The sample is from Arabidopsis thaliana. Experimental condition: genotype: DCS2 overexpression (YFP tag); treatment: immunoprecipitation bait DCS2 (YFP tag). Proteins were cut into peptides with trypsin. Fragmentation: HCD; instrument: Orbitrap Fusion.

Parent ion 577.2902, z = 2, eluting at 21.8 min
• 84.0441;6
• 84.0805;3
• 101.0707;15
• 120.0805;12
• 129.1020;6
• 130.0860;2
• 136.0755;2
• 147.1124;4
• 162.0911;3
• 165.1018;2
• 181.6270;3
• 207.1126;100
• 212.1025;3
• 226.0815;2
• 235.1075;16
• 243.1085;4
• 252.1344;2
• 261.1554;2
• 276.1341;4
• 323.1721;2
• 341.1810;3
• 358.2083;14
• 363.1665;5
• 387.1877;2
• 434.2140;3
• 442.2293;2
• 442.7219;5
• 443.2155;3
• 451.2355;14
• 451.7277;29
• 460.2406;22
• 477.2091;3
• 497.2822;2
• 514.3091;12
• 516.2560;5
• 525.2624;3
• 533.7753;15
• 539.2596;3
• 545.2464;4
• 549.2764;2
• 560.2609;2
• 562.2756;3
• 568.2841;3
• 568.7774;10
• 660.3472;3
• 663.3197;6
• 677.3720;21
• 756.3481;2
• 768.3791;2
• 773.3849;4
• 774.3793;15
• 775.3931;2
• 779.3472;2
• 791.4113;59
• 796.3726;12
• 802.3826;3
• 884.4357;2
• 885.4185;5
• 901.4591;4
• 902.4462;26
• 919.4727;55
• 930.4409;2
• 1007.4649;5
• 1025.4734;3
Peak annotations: 84.0441: Imm-Q-NH3, 84.0805: Imm-K-NH3, 101.0707: Imm-Q, 120.0805: Imm-F, 129.1020: y1-H2O, 130.0860: y1-NH3, 136.0755: Imm-Y, 147.1124: y1, 207.1126: a2, 212.1025: internal PN, 235.1075: b2, 243.1085: internal QN, 261.1554: y2, 276.1341: internal FQ, 341.1810: y3-NH3, 358.2083: y3, 363.1665: b3, 434.2140: internal NYR, 451.7277: y7-NH3++, 460.2406: y7++, 477.2091: b4, 497.2822: y4-NH3, 514.3091: y4, 525.2624: y8-NH3++, 533.7753: y8++, 562.2756: internal QNYR, 568.2841: parent-H2O++, 568.7774: parent-NH3++, 660.3472: y5-NH3, 677.3720: y5, 768.3791: a6, 779.3472: b6-NH3, 791.4113: y6, 796.3726: b6, 902.4462: y7-NH3, 919.4727: y7, 1007.4649: b8
Peptide call: SFQNYRPNK
Estimated confidence: 99%
Other possibilities: nothing close
Chemical formula: C51H76N16O15
Explained intensity: 83%
Cleavages seen: 8 of 8
Order taken from the database: none